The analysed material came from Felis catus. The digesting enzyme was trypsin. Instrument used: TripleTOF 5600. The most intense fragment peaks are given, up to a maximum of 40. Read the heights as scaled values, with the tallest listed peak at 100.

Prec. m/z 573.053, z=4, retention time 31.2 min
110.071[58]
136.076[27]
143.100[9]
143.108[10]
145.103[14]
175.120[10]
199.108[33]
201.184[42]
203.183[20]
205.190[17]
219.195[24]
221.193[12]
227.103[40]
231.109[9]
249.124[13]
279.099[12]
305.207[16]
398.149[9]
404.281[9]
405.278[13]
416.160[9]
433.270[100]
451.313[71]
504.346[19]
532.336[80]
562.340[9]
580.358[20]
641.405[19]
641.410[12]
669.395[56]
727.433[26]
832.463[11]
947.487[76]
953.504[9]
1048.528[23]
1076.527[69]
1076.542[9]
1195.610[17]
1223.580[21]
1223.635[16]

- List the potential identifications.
  (itraq8)-QVHYDEFIPEFEK(itraq8) 99%

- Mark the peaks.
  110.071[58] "imm H"
136.076[27] "imm Y"
143.100[9] "?"
143.108[10] "?"
145.103[14] "?"
175.120[10] "?"
199.108[33] "internal PE-CO"
201.184[42] "?"
203.183[20] "?"
205.190[17] "?"
219.195[24] "?"
221.193[12] "?"
227.103[40] "internal PE"
231.109[9] "?"
249.124[13] "?"
279.099[12] "internal YD"
305.207[16] "?"
398.149[9] "?"
404.281[9] "?"
405.278[13] "a1"
416.160[9] "?"
433.270[100] "b1"
451.313[71] "y1"
504.346[19] "a2"
532.336[80] "b2"
562.340[9] "y2-H2O"
580.358[20] "y2"
641.405[19] "a3"
641.410[12] "?"
669.395[56] "b3"
727.433[26] "y3"
832.463[11] "b4"
947.487[76] "b5"
953.504[9] "?"
1048.528[23] "a6"
1076.527[69] "b6"
1076.542[9] "?"
1195.610[17] "?"
1223.580[21] "b7"
1223.635[16] "?"

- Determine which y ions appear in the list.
  y1, y2 and y3.

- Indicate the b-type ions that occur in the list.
  b1, b2, b3, b4, b5, b6 and b7.

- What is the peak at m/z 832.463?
  At m/z 832.463: b4, corresponding to the first 4 residues (QVHY), charge 1+.

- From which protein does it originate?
  Tubulin--tyrosine ligase-like protein 12 SET-like domain-containing protein (TTLL12, A0ABI7ZRJ5), residues 526 to 538.